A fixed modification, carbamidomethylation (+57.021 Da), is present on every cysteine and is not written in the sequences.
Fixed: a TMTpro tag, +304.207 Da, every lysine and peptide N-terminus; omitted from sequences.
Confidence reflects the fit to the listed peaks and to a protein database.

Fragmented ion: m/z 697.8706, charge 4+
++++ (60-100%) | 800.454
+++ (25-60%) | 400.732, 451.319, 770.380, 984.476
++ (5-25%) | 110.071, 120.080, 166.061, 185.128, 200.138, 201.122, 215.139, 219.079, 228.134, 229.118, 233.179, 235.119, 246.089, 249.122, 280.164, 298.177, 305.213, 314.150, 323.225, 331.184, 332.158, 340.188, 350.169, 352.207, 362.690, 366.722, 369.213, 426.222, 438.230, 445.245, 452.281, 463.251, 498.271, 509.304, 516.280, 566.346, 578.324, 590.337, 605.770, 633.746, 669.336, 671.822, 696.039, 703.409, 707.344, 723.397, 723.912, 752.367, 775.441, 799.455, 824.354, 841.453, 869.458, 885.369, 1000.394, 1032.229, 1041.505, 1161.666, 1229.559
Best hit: FGCTVDMNIALTTFIPHDK
How sure: confident
Formula: C113[13C]14H200N26[15N]4O35S2; Bonds covered: 13 of 18; Source protein: Glycogen debranching enzyme (AGL, P35573); Taxon: Homo sapiens; Order not fixed by the main ion series: M7-N8, A10-T12, T13-I15
Identified fragments:
y1: 451.319
y2: 566.346
y3: 703.409
y3^2: 352.207
y4: 800.454
y4^2: 400.732
y7: 1161.666
y10^2: 723.912
b1: 452.281
b2: 509.304
b3: 669.336
b4: 770.380
b5: 869.458
b6: 984.476
b8: 1229.559
b4-18: 752.367
a5: 841.453
int IA: 185.128
int NI-28: 200.138
int TV: 201.122
int LT: 215.139
int NI: 228.134
int PH: 235.119
int MN: 246.089
int TF: 249.122
int TTF-18: 332.158
int TTF: 350.169
int LTTF: 463.251
Imm-H: 110.071
Imm-F: 120.080
cleaved tag: 305.213

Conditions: The analysed material came from Homo sapiens. Experimental condition: run type: fraction series; material: spinal cord tissue; extract: high-pH reversed-phase peptide fraction; fraction: 24. Peptides were produced with trypsin as the protease. Acquisition details: instrument Orbitrap Astral, fragmentation HCD.